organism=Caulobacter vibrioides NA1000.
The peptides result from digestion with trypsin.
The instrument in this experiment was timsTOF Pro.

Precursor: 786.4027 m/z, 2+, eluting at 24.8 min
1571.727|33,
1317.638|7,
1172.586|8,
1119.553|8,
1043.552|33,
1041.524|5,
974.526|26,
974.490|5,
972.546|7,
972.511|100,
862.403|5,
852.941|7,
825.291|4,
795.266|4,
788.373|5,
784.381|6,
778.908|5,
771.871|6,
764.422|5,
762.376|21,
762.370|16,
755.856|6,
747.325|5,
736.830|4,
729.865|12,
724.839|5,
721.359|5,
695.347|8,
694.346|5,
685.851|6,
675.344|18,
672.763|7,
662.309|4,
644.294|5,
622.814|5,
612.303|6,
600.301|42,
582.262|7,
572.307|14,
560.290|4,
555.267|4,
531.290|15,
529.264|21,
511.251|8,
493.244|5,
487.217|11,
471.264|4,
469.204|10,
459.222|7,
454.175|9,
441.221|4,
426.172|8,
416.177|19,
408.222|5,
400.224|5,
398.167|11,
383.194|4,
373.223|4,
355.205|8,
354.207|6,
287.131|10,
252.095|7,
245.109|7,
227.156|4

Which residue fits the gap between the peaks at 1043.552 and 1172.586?
For a gap of 129.034, the match is glutamate (E), with residue mass 129.043.

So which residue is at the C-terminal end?
Arginine, R.

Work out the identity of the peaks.
y10 (972.511); b7 (600.301); y11 (1043.552); y8 (762.376); b6 (529.264); y7 (675.344); y5 (531.290); a7 (572.307); y16++ (729.865); b6-H2O (511.251); y12 (1172.586); y15++ (694.346); b5 (400.224); b12 (1041.524)

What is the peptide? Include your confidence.
IAAGSEAPLSGSPASTR [confident, 99%]

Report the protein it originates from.
Polyisoprenylphosphate hexose-1-phosphotransferase hfsE (hfsE, A0A0H3CAU6), residues 285 to 301.